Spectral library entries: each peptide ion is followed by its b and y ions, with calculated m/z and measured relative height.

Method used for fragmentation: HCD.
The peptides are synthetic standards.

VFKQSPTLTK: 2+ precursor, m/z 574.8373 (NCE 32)
147.113/0.26 [y1] 247.144/0.22 [b2] 248.160/0.33 [y2] 361.245/0.11 [y3]
375.239/0.05 [b3] 451.769/1.00 [y8++] 462.292/0.03 [y4] 503.298/0.19 [b4]
525.303/0.67 [y9++] 559.345/0.43 [y5] 590.330/0.07 [b5] 646.377/0.69 [y6]
774.436/0.90 [y7] 788.430/0.04 [b7] 901.514/0.08 [b8] 902.531/0.93 [y8]
1002.562/0.03 [b9] 1049.599/0.10 [y9]

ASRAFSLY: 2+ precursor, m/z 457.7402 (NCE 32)
182.081/1.00 [y1] 267.145/0.01 [b5++] 295.165/0.08 [y2] 310.661/0.03 [b6++]
315.178/0.08 [b3] 386.215/0.04 [b4] 533.283/0.13 [b5] 620.315/0.96 [b6]
733.399/0.67 [b7] 756.404/0.02 [y6] 843.436/0.02 [y7]

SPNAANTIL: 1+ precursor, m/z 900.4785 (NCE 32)
185.092/0.20 [b2] 245.186/0.05 [y2] 299.135/0.33 [b3] 370.172/1.00 [b4]
441.209/0.85 [b5] 460.277/0.01 [y4] 555.252/0.36 [b6] 656.300/0.41 [b7]
769.384/0.10 [b8] 813.446/0.02 [y8]

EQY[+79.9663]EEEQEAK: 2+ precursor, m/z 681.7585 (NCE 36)
147.113/0.57 [y1] 218.150/1.00 [y2] 258.108/0.45 [b2] 347.193/0.41 [y3]
475.251/0.41 [y4] 501.138/0.07 [b3] 604.294/0.61 [y5] 733.336/0.65 [y6]
759.223/0.06 [b5] 862.379/0.55 [y7] 888.266/0.05 [b6] 1105.409/0.61 [y8]